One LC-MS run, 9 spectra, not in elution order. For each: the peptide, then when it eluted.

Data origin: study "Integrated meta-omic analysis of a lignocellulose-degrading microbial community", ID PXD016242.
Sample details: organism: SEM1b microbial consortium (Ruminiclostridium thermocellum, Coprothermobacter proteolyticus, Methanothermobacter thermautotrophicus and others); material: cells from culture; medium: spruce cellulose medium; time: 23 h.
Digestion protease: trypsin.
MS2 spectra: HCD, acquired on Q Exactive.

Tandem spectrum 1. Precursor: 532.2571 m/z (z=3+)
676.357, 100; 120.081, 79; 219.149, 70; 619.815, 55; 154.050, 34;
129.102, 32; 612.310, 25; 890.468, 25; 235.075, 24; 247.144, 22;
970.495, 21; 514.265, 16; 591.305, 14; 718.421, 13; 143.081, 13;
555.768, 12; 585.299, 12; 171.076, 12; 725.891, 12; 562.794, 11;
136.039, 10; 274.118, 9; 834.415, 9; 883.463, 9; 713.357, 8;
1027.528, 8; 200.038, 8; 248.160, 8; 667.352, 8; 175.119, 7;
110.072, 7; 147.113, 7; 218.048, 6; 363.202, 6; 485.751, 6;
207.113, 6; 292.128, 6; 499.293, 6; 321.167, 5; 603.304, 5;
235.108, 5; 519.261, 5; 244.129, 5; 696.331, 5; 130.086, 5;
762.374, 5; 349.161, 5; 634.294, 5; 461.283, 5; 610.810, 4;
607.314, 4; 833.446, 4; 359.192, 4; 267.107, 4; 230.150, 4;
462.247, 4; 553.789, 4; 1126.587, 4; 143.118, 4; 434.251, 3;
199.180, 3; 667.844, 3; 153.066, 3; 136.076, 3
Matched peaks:
| m/z | ion |
|---|---|
| 110.07 | Imm-H |
| 120.08 | Imm-F |
| 129.10 | y1-H2O |
| 130.09 | y1-NH3 |
| 147.11 | y1 |
| 171.08 | b2-CH4SO |
| 230.15 | y2-H2O |
| 235.08 | b2 |
| 244.13 | internal SGV |
| 248.16 | y2 |
| 274.12 | internal FSG-H2O |
| 292.13 | internal FSG |
| 359.19 | y3-H2O |
| 485.75 | y9++ |
| 514.27 | y4 |
| 585.30 | y5 |
| 607.31 | y12++ |
| 696.33 | y6-NH3 |
| 713.36 | y6 |
| 883.46 | y8 |
| 970.50 | y9 |
| 1126.59 | y11 |
Possible sequences: {"SM(+15.99)FSGVSGLQAHQ(+0.98)TK": "98%"}
RT: 19.7 min

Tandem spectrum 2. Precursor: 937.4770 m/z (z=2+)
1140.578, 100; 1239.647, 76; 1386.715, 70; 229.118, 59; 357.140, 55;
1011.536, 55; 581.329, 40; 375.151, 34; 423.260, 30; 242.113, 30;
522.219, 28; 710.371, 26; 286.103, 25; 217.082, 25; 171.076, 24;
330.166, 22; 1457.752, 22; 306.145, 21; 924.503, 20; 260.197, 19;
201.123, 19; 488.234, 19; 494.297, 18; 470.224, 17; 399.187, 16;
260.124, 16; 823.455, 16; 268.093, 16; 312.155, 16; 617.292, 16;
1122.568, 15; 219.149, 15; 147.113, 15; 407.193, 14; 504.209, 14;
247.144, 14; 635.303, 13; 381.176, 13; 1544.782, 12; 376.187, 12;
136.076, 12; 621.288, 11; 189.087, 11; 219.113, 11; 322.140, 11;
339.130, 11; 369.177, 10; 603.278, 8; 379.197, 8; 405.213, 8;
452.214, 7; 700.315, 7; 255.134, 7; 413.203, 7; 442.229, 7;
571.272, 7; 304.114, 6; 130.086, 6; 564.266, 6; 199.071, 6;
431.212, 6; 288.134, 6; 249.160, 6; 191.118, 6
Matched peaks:
| m/z | ion |
|---|---|
| 130.09 | y1-NH3 |
| 136.08 | Imm-Y |
| 147.11 | y1 |
| 171.08 | internal TS-H2O |
| 189.09 | internal TS |
| 191.12 | internal AF-CO |
| 199.07 | internal DT-H2O |
| 201.12 | a2 |
| 217.08 | internal DT |
| 219.11 | internal AF |
| 219.15 | internal FV-CO |
| 229.12 | b2 |
| 242.11 | internal TSA-H2O |
| 247.14 | internal FV |
| 260.12 | internal TSA |
| 260.20 | y2 |
| 286.10 | internal DTS-H2O |
| 288.13 | internal SAF-H2O |
| 304.11 | internal DTS |
| 306.15 | internal SAF |
| 312.16 | b3-H2O |
| 322.14 | internal SAY |
| 330.17 | b3 |
| 375.15 | internal DTSA |
| 376.19 | internal FVE |
| 399.19 | b4-H2O |
| 405.21 | internal SAFV |
| 407.19 | internal TSAF |
| 423.26 | y3 |
| 431.21 | internal ESTL |
| 470.22 | b5-H2O |
| 488.23 | b5 |
| 494.30 | y4 |
| 581.33 | y5 |
| 617.29 | b6-H2O |
| 635.30 | b6 |
| 710.37 | y6 |
| 823.46 | y7 |
| 924.50 | y8 |
| 1011.54 | y9 |
| 1122.57 | y10-H2O |
| 1140.58 | y10 |
| 1239.65 | y11 |
| 1386.72 | y12 |
| 1457.75 | y13 |
| 1544.78 | y14 |
Possible sequences: {"IDTSAFVESTLQ(+0.98)SAYIK": "99%"}
RT: 56.5 min

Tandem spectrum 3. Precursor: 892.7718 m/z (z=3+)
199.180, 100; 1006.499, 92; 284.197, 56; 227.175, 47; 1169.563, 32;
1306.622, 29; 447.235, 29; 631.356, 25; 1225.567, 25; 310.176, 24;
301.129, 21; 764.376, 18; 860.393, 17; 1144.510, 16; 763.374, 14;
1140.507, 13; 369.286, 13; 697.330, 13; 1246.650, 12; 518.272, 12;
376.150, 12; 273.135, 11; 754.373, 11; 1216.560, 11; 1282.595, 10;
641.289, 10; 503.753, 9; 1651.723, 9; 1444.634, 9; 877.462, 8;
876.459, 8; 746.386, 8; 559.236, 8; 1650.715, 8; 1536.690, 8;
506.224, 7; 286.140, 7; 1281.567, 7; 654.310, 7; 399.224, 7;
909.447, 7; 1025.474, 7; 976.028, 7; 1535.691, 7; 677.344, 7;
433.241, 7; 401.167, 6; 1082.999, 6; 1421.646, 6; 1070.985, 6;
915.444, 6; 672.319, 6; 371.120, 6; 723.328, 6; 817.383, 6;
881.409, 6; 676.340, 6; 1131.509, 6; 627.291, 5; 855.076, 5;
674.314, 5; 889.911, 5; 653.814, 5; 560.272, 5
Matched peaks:
| m/z | ion |
|---|---|
| 199.18 | a2 |
| 227.18 | b2 |
| 273.14 | internal HY-CO |
| 284.20 | b3 |
| 286.14 | internal GLD |
| 301.13 | internal HY |
| 310.18 | y2 |
| 376.15 | internal PYD |
| 399.22 | internal LGLD |
| 401.17 | internal GLDD |
| 447.24 | y3 |
| 503.75 | y8++ |
| 518.27 | y4 |
| 560.27 | internal PYDLA |
| 631.36 | y5 |
| 653.81 | y10++ |
| 654.31 | y10++ isotope |
| 697.33 | internal PYDLAH |
| 746.39 | y6 |
| 754.37 | b14++ |
| 817.38 | y21+++ |
| 855.08 | y22+++ |
| 889.91 | y14++ |
| 909.45 | y7 |
| 1006.50 | y8 |
| 1083.00 | y18++ |
| 1131.51 | y19-H2O++ |
| 1140.51 | y19++ |
| 1169.56 | y9 |
| 1216.56 | y21-H2O++ |
| 1225.57 | y21++ |
| 1306.62 | y10 |
| 1421.65 | y11 |
| 1535.69 | y12 |
| 1536.69 | y12 isotope |
| 1650.72 | y13 |
| 1651.72 | y13 isotope |
Possible sequences: {"ILGLDDSALKDNN(+0.98)HYPYDLAHYK": "85%", "ILGLDDSALKDN(+0.98)NHYPYDLAHYK": "15%"}
RT: 40.1 min

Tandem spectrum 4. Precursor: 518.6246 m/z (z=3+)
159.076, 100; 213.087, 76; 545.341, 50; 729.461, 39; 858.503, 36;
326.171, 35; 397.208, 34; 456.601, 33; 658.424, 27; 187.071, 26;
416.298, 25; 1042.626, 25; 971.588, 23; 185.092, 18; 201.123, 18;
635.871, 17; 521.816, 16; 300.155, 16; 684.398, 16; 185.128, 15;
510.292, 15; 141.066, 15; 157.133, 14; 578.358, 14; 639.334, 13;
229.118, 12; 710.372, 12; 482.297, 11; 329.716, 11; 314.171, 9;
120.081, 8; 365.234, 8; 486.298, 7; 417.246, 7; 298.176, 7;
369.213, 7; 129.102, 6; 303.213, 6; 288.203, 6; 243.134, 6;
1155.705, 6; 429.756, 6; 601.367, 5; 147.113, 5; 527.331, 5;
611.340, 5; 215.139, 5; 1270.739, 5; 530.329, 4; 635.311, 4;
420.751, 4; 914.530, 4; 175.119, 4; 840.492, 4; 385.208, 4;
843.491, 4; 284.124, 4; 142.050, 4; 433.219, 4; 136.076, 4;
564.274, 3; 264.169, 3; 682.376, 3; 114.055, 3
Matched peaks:
| m/z | ion |
|---|---|
| 129.10 | y1-H2O |
| 147.11 | y1 |
| 157.13 | internal IA-CO |
| 159.08 | a2 |
| 185.09 | internal PD-CO |
| 185.13 | internal IA |
| 187.07 | b2 |
| 201.12 | internal DI-CO |
| 213.09 | internal PD |
| 215.14 | internal LQ(+0.98)-CO |
| 229.12 | internal DI |
| 243.13 | internal LQ(+0.98) |
| 264.17 | y4-H2O++ |
| 284.12 | b3 |
| 300.16 | internal DIA |
| 303.21 | y2 |
| 314.17 | internal ALQ(+0.98) |
| 326.17 | internal PDI |
| 329.72 | y5++ |
| 365.23 | y6++ |
| 385.21 | internal ALQ(+0.98)A |
| 397.21 | internal APDI |
| 416.30 | y3 |
| 420.75 | y7-H2O++ |
| 429.76 | y7++ |
| 456.60 | y12+++ |
| 486.30 | y8++ |
| 510.29 | internal PDIAL |
| 521.82 | y9++ |
| 527.33 | y4-H2O |
| 545.34 | y4 |
| 578.36 | y10++ |
| 635.87 | y11++ |
| 639.33 | internal PDIALQ(+0.98) |
| 658.42 | y5 |
| 684.40 | y12++ |
| 729.46 | y6 |
| 840.49 | y7-H2O |
| 858.50 | y7 |
| 971.59 | y8 |
| 1042.63 | y9 |
| 1155.71 | y10 |
| 1270.74 | y11 |
Possible sequences: {"DAPDIALQ(+0.98)AIELRK": "99%"}
RT: 42.6 min

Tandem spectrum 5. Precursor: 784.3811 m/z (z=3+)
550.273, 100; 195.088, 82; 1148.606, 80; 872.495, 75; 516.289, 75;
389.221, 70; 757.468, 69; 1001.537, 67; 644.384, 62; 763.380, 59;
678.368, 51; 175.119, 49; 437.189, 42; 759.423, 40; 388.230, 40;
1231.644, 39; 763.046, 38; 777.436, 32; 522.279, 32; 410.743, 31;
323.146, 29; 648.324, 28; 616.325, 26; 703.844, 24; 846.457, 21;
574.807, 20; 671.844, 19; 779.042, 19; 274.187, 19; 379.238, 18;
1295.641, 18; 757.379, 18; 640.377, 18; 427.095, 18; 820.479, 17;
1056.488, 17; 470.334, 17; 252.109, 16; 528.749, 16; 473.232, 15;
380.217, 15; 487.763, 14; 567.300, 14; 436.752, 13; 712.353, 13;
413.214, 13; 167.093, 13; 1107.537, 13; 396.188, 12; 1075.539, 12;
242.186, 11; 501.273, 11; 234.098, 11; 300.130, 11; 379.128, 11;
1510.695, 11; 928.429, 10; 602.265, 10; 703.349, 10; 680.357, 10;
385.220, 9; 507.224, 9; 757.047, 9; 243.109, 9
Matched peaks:
| m/z | ion |
|---|---|
| 167.09 | a2 |
| 175.12 | y1 |
| 195.09 | b2 |
| 234.10 | b3-H2O |
| 242.19 | internal IK |
| 243.11 | internal QN |
| 252.11 | b3 |
| 274.19 | y2 |
| 300.13 | internal GGAN |
| 323.15 | b4 |
| 379.13 | internal VC(+47.98)Q |
| 379.24 | y6++ |
| 380.22 | b8-H2O++ |
| 388.23 | y3 |
| 389.22 | b8++ |
| 427.10 | internal C(+47.98)QM(+15.99) |
| 436.75 | y7++ |
| 437.19 | b5 |
| 501.27 | y8++ |
| 507.22 | internal KVC(+47.98)Q |
| 516.29 | y4 |
| 522.28 | a6 |
| 528.75 | b10++ |
| 550.27 | b6 |
| 574.81 | y9++ |
| 602.27 | b11++ |
| 616.33 | y10-CH4SO++ |
| 644.38 | y5 |
| 648.32 | y10++ |
| 678.37 | b7 |
| 680.36 | y11-CH4SO++ |
| 703.35 | y11-H2O++ |
| 703.84 | y11-NH3++ |
| 712.35 | y11++ |
| 757.47 | y6 |
| 759.42 | b8-H2O |
| 763.05 | parent-CH4SO+++ |
| 763.38 | parent-CH4SO+++ isotope |
| 777.44 | b8 |
| 872.50 | y7 |
| 928.43 | b9 |
| 1001.54 | y8 |
| 1056.49 | b10 |
| 1075.54 | y19-CH4SO++ |
| 1107.54 | y19++ |
| 1148.61 | y9 |
| 1231.64 | y10-CH4SO |
| 1295.64 | y10 |
| 1510.70 | y12-CH4SO |
Possible sequences: {"HGGANIKVC(+47.98)QM(+15.99)FEDLKQNVR": "90%"}
RT: 24.9 min

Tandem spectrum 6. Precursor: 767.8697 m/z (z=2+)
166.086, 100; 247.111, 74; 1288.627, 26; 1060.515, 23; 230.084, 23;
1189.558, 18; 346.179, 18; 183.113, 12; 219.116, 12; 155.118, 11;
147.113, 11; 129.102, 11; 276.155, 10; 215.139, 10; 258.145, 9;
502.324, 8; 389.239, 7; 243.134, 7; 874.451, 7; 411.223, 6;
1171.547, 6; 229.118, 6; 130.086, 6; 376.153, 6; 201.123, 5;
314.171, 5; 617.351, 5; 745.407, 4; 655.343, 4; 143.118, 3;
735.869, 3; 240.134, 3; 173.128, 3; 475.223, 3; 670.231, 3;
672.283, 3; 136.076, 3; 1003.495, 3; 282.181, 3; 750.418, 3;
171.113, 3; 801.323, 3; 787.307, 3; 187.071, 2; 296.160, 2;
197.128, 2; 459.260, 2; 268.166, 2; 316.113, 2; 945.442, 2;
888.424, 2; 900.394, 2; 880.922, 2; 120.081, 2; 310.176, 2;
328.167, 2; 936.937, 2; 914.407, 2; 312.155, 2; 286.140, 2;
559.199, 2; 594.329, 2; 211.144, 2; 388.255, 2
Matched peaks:
| m/z | ion |
|---|---|
| 129.10 | y1-H2O |
| 130.09 | y1-NH3 |
| 147.11 | y1 |
| 183.11 | b2-CH4SO |
| 187.07 | internal EG |
| 201.12 | internal VE-CO |
| 215.14 | internal IE-CO |
| 219.12 | a2 |
| 229.12 | internal VE |
| 243.13 | internal IE |
| 247.11 | b2 |
| 258.15 | y2-H2O |
| 276.16 | y2 |
| 282.18 | b3-CH4SO |
| 286.14 | internal VEG |
| 316.11 | internal EGE |
| 328.17 | b3-H2O |
| 346.18 | b3 |
| 376.15 | internal M(+15.99)VE |
| 389.24 | y3 |
| 411.22 | b4-CH4SO |
| 475.22 | b4 |
| 502.32 | y4 |
| 617.35 | y5 |
| 735.87 | parent-CH4SO++ |
| 745.41 | y6 |
| 874.45 | y7 |
| 1003.50 | y8 |
| 1060.52 | y9 |
| 1171.55 | y10-H2O |
| 1189.56 | y10 |
| 1288.63 | y11 |
Possible sequences: {"VM(+15.99)VEGEQ(+0.98)QDLIEK": "95%"}
RT: 26.1 min

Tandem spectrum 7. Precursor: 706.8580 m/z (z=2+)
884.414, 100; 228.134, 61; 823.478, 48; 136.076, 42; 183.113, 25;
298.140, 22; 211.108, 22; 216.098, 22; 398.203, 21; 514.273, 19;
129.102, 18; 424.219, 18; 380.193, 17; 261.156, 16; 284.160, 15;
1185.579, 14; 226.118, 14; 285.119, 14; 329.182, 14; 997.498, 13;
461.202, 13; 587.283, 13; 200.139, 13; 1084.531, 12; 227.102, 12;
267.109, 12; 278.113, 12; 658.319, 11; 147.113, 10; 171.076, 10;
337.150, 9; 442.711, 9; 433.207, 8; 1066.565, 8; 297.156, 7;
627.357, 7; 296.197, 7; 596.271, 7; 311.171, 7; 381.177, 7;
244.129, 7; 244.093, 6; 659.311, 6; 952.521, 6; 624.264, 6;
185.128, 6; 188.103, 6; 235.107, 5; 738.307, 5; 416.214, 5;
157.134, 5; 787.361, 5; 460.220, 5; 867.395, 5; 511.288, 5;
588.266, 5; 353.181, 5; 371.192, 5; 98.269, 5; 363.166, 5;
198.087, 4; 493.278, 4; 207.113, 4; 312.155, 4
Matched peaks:
| m/z | ion |
|---|---|
| 129.10 | y1-H2O |
| 136.08 | Imm-Y |
| 147.11 | y1 |
| 188.10 | internal NT-CO |
| 198.09 | internal NT-H2O |
| 200.14 | a2 |
| 207.11 | internal AY-CO |
| 211.11 | b2-NH3 |
| 216.10 | internal NT |
| 227.10 | internal PQ(+0.98) |
| 228.13 | b2 |
| 235.11 | internal AY |
| 244.13 | y2-NH3 |
| 261.16 | y2 |
| 278.11 | internal YN |
| 298.14 | internal PQ(+0.98)A |
| 311.17 | b3-H2O |
| 312.16 | b3-NH3 |
| 329.18 | b3 |
| 398.20 | b4-H2O |
| 416.21 | b4 |
| 424.22 | y3 |
| 442.71 | y7++ |
| 461.20 | internal PQ(+0.98)AY |
| 511.29 | b5-H2O |
| 587.28 | y4 |
| 624.26 | internal PQ(+0.98)AYY |
| 658.32 | y5 |
| 738.31 | internal PQ(+0.98)AYYN |
| 787.36 | y6 |
| 867.40 | y7-NH3 |
| 884.41 | y7 |
| 997.50 | y8 |
| 1084.53 | y9 |
| 1185.58 | y10 |
Possible sequences: {"LNTSLPQ(+0.98)AYYNK": "98%"}
RT: 28.4 min

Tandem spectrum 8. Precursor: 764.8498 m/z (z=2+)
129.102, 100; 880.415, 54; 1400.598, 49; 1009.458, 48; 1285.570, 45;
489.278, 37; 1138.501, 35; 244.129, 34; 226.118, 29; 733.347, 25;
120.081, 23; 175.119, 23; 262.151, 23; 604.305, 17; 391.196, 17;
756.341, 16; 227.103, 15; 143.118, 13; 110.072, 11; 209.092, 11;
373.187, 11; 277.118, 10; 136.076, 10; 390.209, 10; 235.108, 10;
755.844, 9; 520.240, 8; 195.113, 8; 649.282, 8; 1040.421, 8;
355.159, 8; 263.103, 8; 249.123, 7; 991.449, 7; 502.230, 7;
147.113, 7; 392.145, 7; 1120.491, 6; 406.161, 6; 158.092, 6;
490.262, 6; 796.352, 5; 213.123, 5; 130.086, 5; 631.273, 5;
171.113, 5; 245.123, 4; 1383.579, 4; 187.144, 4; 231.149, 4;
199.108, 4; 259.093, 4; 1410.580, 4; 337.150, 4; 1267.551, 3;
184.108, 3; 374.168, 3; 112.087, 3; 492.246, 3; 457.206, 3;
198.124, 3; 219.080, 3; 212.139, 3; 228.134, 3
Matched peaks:
| m/z | ion |
|---|---|
| 112.09 | Imm-R-NH3 |
| 120.08 | Imm-F |
| 158.09 | y1-NH3 |
| 175.12 | y1 |
| 226.12 | b2-H2O |
| 227.10 | b2-NH3 |
| 228.13 | internal VQ |
| 235.11 | internal DF-CO |
| 244.13 | b2 |
| 245.12 | y2-NH3 |
| 249.12 | internal FE-CO |
| 259.09 | internal EE |
| 262.15 | y2 |
| 263.10 | internal DF |
| 277.12 | internal FE |
| 373.19 | b3-H2O |
| 374.17 | b3-NH3 |
| 390.21 | y3 |
| 391.20 | b3 |
| 392.15 | internal DFE |
| 406.16 | internal FEE |
| 489.28 | y4 |
| 492.25 | a4 |
| 502.23 | b4-H2O |
| 520.24 | b4 |
| 604.31 | y5 |
| 631.27 | b5-H2O |
| 649.28 | b5 |
| 733.35 | y6 |
| 755.84 | parent-H2O++ |
| 756.34 | parent-NH3++ |
| 796.35 | b6 |
| 880.42 | y7 |
| 991.45 | y8-H2O |
| 1009.46 | y8 |
| 1040.42 | b8 |
| 1120.49 | y9-H2O |
| 1138.50 | y9 |
| 1267.55 | b10 |
| 1285.57 | y10 |
| 1383.58 | y11-NH3 |
| 1400.60 | y11 |
Possible sequences: {"KDFEEFQ(+0.98)DVQSR": "99%"}
RT: 23.4 min

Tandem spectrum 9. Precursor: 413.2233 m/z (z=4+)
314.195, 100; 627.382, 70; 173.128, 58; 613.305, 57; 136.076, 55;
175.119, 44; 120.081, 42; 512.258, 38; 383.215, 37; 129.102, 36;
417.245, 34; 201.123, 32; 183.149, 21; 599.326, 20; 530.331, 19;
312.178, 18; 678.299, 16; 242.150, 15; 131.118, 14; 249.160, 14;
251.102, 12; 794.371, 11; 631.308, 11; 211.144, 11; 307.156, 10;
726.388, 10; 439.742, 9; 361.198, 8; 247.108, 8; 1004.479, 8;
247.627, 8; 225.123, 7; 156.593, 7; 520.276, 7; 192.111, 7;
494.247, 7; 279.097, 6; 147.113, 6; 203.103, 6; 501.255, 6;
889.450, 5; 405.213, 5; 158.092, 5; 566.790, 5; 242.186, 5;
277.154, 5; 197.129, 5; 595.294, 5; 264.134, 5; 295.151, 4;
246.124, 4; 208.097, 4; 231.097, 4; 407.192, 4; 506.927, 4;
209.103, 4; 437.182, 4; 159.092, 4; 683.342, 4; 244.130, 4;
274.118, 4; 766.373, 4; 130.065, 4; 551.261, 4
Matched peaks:
| m/z | ion |
|---|---|
| 136.08 | Imm-Y |
| 156.59 | y2++ |
| 158.09 | y1-NH3 |
| 175.12 | y1 |
| 192.11 | y3++ |
| 225.12 | b2-NH3 |
| 242.15 | b2 |
| 295.15 | y2-NH3 |
| 307.16 | y5++ |
| 312.18 | y2 |
| 383.22 | y3 |
| 405.21 | b3 |
| 407.19 | internal KDY |
| 494.25 | y4-H2O |
| 512.26 | y4 |
| 520.28 | internal YLKD |
| 566.79 | y9++ |
| 595.29 | y5-H2O |
| 613.31 | y5 |
| 726.39 | y6 |
| 889.45 | y7 |
| 1004.48 | y8 |
Possible sequences: {"IQYLKDYLTQ(+0.98)AHR": "99%"}
RT: 27.5 min